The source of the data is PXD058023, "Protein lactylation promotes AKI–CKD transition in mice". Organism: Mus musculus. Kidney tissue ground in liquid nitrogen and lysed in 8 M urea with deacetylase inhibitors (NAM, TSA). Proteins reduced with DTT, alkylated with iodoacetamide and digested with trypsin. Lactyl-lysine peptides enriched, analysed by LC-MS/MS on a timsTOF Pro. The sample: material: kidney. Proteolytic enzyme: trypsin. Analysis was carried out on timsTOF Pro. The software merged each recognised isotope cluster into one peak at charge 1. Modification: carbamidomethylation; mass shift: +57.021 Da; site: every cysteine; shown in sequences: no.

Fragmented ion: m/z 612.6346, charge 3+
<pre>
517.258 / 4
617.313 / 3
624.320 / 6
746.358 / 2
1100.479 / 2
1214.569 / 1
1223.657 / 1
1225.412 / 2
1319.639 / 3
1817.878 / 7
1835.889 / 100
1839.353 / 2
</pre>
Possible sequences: {"RCTVPFDK[hydroxyisobutyryl]ETGFHR": "35%"}
Precursor neutral mass: 1834.882 Da
Peaks accounted for:
- b4, 517.258
- y5, 617.313
- y6, 746.358
- y10, 1319.639
- parent, 1835.889